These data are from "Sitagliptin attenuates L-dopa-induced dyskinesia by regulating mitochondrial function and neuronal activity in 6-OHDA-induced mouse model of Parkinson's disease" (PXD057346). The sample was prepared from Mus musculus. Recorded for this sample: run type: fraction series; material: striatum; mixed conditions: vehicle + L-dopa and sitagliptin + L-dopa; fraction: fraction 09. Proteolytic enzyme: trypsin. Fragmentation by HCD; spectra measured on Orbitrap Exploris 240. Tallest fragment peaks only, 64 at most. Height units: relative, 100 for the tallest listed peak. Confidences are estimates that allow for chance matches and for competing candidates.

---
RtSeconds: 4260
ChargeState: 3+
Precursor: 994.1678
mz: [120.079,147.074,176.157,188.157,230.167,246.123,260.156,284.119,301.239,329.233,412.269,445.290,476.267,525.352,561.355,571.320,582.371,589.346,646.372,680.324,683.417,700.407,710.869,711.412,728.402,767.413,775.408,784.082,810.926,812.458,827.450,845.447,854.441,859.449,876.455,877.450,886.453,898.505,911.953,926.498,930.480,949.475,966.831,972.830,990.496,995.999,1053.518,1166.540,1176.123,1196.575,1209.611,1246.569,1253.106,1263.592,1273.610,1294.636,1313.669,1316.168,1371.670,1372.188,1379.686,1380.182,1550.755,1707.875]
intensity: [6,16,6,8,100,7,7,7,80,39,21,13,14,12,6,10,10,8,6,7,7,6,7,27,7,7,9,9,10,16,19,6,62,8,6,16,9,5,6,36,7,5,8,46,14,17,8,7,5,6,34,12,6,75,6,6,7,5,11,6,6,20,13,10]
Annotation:
y_1 147.074
y_2 260.156
y_10 1166.540
y_11 1263.592
y_12++ 810.926
y_13 1707.875
y_13++ 854.441
y_14++ 911.953
y_16++ 995.999
y_20++ 1196.575
y_21++ 1253.106
b_1 329.233
b_2 476.267
b_3 589.346
b_4 646.372
b_5 775.408
b_6 876.455
b_7 990.496
b_10 1273.610
b_12++ 859.449
y_11-NH3 1246.569
b_2-CH4SO 412.269
b_3-CH4SO 525.352
b_4-CH4SO 582.371
b_5-CH4SO 711.412
b_6-CH4SO 812.458
b_7-CH4SO 926.498
b_10-CH4SO 1209.611
a_1 301.239
a_3 561.355
precursor-CH4SO+++ 972.830
internal PAD 284.119
internal SK(+229.16) 445.290
internal PADSK(+229.16) 728.402
F immonium 120.079
tag ion 230.167
Best candidate: (+229.16)-VM(+15.99)LGETNPADSK(+229.16)PGTIRGDFC(+57.02)IQ
Match confidence: 0.99
Modifications: a TMT 6/10/11-plex tag on the N-terminus, oxidation on M2, a TMT 6/10/11-plex tag on K12 and carbamidomethylation on C21
Molecular formula: C122[13C]8H212N32[15N]2O41S2
Calculated monoisotopic mass: 2979.5200 Da
Precursor mass error: -12.9 ppm
Bond coverage: 14 of 22
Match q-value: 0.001
Termini: one end was not made by the enzyme
Stretches of unproven order: P8-A9, G14-C21